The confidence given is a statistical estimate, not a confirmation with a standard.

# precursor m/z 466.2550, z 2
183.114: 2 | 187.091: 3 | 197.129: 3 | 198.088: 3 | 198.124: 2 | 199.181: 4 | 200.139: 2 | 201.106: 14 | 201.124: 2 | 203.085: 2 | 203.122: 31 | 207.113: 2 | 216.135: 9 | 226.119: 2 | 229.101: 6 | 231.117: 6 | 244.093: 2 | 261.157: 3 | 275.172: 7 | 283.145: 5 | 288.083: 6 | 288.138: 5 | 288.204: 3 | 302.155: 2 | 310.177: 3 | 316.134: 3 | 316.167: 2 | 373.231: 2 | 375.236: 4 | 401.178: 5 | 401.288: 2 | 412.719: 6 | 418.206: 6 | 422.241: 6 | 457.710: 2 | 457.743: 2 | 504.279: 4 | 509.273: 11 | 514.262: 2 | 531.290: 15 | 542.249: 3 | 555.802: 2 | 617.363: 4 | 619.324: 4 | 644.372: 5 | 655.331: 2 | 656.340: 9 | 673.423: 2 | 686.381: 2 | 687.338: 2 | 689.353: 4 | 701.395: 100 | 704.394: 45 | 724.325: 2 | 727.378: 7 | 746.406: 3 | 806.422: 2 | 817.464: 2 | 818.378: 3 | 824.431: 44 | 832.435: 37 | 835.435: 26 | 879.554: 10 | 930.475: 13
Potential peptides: {"VMGLINER": "secure"}
PTMs: none | Calculated mass: 930.4957 Da | Precursor error: -0.3 ppm | Explained intensity: 41% | Cleavages seen: 5 of 7 | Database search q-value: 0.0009 | Species: Saccharomyces cerevisiae
Matched peaks: y3 at 418.206; y4 at 531.290; y5 at 644.372; y6 at 701.395; y7 at 832.435; b2 at 231.117; b3 at 288.138; y3-NH3 at 401.178; y4-NH3 at 514.262; a2 at 203.122; precursor-NH3^2 at 457.743; int NE at 244.093; int MGL at 302.155

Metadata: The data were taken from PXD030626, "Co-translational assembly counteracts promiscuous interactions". The specimen is from Saccharomyces cerevisiae. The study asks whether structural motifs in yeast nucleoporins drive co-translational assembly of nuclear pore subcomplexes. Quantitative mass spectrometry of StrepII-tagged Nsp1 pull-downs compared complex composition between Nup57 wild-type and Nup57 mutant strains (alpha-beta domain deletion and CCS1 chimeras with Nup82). The sample: material: affinity pull-down eluate. Digestion of the proteins employed trypsin. Instrument for these spectra: Orbitrap Fusion Lumos. Fragment peaks have been charge-reduced to 1+ wherever their charge could be determined.